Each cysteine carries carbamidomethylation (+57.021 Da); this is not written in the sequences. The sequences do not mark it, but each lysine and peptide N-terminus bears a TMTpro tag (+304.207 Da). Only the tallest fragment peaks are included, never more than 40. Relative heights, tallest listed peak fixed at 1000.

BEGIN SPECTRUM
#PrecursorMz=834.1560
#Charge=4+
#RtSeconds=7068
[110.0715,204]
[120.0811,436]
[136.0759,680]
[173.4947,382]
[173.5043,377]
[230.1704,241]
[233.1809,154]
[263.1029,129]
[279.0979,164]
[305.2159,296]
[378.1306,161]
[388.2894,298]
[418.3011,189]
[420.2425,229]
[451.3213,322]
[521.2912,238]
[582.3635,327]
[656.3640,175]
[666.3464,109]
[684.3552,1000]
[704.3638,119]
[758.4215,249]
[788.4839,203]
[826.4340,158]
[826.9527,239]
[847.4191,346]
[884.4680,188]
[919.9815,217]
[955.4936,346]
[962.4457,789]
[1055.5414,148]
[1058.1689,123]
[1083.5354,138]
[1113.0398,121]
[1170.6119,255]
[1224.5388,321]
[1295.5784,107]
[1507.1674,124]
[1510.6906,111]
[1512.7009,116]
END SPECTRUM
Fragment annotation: 451.32: y1 +K | 582.36: y2 +M | 826.43: y4 +ED | 1083.54: y6 +QE | 758.42: y7^2 +K | 826.95: y8^2 +H | 884.47: y9^2 +D | 919.98: y10^2 +A | 1055.54: y13^2 +AEA | 420.24: b1 +D | 521.29: b2 +T | 684.36: b3 +Y | 847.42: b4 +Y | 962.45: b5 +D | 1224.54: b7 +FD | 1295.58: b8 +A | 666.35: b3-H2O | 656.36: a3 | 263.10: int. DF | 279.10: int. YD | 378.13: int. DFD | 110.07: immonium H | 120.08: immonium F | 136.08: immonium Y | 305.22: whole tag
Peptide candidates:
  DTYYDFDAEAADHKQEEDMK | very high
Modified residues: only the fixed ones
Formula: C127[13C]21H220N28[15N]6O50S
Precursor error: -0.5 ppm
Bonds covered: 15 of 19
Order not shown by the fragments: F6-D7, E9-A10, Q15-E16, E17-D18

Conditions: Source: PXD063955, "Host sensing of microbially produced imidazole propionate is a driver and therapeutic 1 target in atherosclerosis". Taxon: Mus musculus. Proteolysis was carried out with trypsin. Recorded with HCD fragmentation (instrument: Orbitrap Fusion).